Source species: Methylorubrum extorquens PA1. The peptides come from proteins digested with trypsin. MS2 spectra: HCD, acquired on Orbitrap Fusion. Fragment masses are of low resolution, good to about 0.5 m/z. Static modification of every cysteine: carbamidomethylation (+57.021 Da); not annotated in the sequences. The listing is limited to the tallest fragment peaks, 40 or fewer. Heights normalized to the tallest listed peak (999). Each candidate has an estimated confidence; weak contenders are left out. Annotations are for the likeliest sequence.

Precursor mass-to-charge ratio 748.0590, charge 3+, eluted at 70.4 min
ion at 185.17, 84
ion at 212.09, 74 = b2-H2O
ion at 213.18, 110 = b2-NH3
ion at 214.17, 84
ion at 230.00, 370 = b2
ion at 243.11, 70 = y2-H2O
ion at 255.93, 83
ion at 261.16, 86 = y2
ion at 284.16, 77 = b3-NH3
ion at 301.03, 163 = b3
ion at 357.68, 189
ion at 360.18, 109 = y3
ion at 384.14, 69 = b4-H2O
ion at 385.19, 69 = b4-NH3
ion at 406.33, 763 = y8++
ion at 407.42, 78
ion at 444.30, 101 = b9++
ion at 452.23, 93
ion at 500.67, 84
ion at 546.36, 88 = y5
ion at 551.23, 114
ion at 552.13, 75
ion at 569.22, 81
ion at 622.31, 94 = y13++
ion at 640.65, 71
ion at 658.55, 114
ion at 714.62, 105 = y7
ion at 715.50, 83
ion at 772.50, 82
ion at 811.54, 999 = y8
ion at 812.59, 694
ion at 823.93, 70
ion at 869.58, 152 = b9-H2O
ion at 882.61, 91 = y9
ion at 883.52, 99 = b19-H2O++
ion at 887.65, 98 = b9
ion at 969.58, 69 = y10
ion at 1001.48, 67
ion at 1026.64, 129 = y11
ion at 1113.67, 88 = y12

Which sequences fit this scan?
DNATTTALVLESGSAPPASVVNK
Confidence: 0.99

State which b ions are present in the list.
b2, b3 and b9.

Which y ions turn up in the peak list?
y2, y3, y5, y7, y8, y9, y10, y11, y12 and y13.